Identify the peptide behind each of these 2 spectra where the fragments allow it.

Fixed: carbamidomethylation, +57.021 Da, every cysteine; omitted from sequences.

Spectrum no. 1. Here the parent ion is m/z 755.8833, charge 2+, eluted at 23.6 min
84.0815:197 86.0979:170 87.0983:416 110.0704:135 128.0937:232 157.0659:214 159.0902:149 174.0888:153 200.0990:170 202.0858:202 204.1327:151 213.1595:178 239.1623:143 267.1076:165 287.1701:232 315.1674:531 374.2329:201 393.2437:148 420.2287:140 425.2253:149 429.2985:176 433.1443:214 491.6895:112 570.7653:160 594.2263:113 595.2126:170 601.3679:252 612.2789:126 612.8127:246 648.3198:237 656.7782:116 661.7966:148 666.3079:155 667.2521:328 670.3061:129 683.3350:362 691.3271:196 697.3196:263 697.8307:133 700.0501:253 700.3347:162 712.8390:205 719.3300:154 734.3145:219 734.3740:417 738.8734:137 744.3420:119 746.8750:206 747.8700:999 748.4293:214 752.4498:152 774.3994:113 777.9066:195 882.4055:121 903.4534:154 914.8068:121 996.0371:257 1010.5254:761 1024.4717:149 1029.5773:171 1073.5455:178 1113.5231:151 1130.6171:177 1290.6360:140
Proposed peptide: SNLWPGAYAYAIGK
Estimated confidence: likely, 80%
Could also be: another sequence or form, long shot, 20%
Neutral mass: 1509.752 Da
Assigned peaks: imm(K-NH3) at 84.08, imm(L/I) at 86.10, imm(W) at 159.09, a2 at 174.09, b2 at 202.09, y2 at 204.13, a3 at 287.17, b3 at 315.17, p-H2O++ at 746.88, y10 at 1010.53, b12-NH3 at 1290.64

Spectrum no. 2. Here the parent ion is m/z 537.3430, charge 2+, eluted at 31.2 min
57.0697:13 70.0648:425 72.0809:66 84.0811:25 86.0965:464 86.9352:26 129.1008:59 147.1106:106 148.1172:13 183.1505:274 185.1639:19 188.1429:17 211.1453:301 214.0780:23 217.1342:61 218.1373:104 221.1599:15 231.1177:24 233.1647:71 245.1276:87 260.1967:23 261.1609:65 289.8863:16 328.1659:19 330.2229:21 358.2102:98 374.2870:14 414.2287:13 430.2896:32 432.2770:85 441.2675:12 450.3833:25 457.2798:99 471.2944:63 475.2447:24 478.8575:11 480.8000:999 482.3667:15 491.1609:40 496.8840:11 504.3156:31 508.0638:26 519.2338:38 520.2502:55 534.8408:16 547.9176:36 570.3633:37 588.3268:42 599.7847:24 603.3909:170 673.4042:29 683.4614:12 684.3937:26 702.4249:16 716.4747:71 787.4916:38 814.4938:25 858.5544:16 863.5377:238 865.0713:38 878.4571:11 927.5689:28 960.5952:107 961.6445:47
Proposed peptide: LPFLVMIIK
Estimated confidence: near certain, 99%
Modifications: none
Molecular formula: C54H92N10O10S
Calculated monoisotopic mass: 1072.6719 Da
Backbone bonds with an ion: 7 of 8
Neutral mass: 1072.671 Da
Assigned peaks: imm(P) at 70.06, imm(V) at 72.08, imm(K-NH3) at 84.08, imm(L/I) at 86.10, y1-H2O at 129.10, y1 at 147.11, a2 at 183.15, b2 at 211.15, internal-PF-CO at 217.13, internal-VM at 231.12, internal-FL-CO at 233.16, internal-PF at 245.13, y2 at 260.20, internal-FL at 261.16, a3 at 330.22, b3 at 358.21, y7++ at 432.28, internal-PFLV at 457.28, b4 at 471.29, y8++ at 480.80, y4 at 504.32, b5 at 570.36, y5 at 603.39, y6 at 716.47, b7 at 814.49, y7 at 863.54, b8 at 927.57, y8 at 960.60

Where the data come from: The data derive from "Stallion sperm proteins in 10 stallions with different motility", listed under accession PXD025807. Species of origin: Equus caballus. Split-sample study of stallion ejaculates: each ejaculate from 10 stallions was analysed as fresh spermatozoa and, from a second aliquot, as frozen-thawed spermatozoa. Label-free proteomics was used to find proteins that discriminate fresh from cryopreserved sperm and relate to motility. The proteins had been digested by trypsin. Spectra were acquired by CID fragmentation.